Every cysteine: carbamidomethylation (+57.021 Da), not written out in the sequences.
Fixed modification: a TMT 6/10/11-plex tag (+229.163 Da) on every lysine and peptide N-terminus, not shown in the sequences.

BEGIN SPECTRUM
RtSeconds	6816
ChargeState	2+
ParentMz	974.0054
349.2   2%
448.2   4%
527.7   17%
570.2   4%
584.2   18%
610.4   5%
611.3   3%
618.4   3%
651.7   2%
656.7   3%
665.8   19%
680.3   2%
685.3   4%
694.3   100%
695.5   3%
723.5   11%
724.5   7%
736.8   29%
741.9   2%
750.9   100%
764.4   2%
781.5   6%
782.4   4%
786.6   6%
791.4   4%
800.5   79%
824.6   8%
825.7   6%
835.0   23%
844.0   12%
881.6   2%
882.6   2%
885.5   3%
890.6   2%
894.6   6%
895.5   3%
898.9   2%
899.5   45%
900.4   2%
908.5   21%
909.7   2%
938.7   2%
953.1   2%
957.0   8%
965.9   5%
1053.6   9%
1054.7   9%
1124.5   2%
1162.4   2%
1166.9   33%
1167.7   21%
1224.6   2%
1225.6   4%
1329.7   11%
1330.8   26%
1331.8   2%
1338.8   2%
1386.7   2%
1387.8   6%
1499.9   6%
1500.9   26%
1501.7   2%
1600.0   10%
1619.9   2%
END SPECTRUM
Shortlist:
  VGSHITGGDIYGIVSEN: near certain, 99%
Modified residues: only the fixed ones
Molecular formula: C82[13C]4H136N21[15N]O29
Explained intensity: 39%
Bonds covered: 11 of 16
From protein: V-type proton ATPase catalytic subunit A (ATP6V1A, P38606)
Protein's organism: Homo sapiens
Order taken from the database: V1-H4, S15-N17
Fragment ions: y3 = 349.2, y4 = 448.2, b9^2 = 527.7, b10^2 = 584.2, b4 = 610.4, b4 iso1 = 611.3, y6 = 618.4, b11^2 = 665.8, b12^2 = 694.3, b5 = 723.5, y7-NH3 = 764.4, y7 = 781.5, y7 iso1 = 782.4, b6 = 824.6, b7 = 881.6, y8 = 894.6, y8 iso1 = 895.5, b8 = 938.7, b9 = 1053.6, b10 = 1166.9, b10 iso1 = 1167.7, y12 = 1224.6, b11 = 1329.7, b12 = 1386.7, b13 = 1499.9

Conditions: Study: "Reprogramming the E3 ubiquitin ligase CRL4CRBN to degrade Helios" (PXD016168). Species of origin: Homo sapiens. Proteins were proteolysed with trypsin. Spectra from Orbitrap Fusion Lumos, fragmentation method CID. Expect fragment mass errors of up to 0.5 m/z.